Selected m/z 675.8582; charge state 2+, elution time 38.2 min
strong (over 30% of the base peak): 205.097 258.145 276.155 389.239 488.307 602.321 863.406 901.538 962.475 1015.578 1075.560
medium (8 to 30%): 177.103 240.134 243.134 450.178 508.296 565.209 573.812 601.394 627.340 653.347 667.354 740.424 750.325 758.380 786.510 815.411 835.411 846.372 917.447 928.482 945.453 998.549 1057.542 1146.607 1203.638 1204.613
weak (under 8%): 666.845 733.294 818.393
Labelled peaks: y2 at 276.155; b8 at 962.475; y2-18 at 258.145; b7 at 863.406; y3 at 389.239; y8 at 1015.578; y10(2+) at 602.321; y4 at 488.307; b2 at 205.097; b9 at 1075.560; y7 at 901.538; b10 at 1204.613; y9(2+) at 573.812; y6 at 786.510; b6 at 750.325; y10 at 1203.638; y5 at 601.394; y9 at 1146.607; b5 at 565.209; a2 at 177.103; b8-17 at 945.453; b7-17 at 846.372; a7 at 835.411; y8(2+) at 508.296; int. IE at 243.134; b9-18 at 1057.542; b4 at 450.178; y8-17 at 998.549; b6-17 at 733.294; precursor-18(2+) at 666.845
Likeliest peptide: FGMNDK[Carbamidomethyl]IVIEK
Match confidence: 90%
Modified residues: carbamidomethylation on K6
Formula: C60H99N15O18S
Calculated mass: 1349.7013 Da
Mass error: +0.4 ppm
Intensity explained: 88%
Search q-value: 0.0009
Protein: AP-2 complex subunit mu (Ap2m1, P84092)
Location: 214-224

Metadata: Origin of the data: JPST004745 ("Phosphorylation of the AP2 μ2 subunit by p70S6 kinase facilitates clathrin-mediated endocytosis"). The sample was taken from Rattus rattus. The sample: treatment: vehicle (DMSO). Protease for the digest: trypsin. Instrument: LTQ Orbitrap Elite (fragmentation by HCD).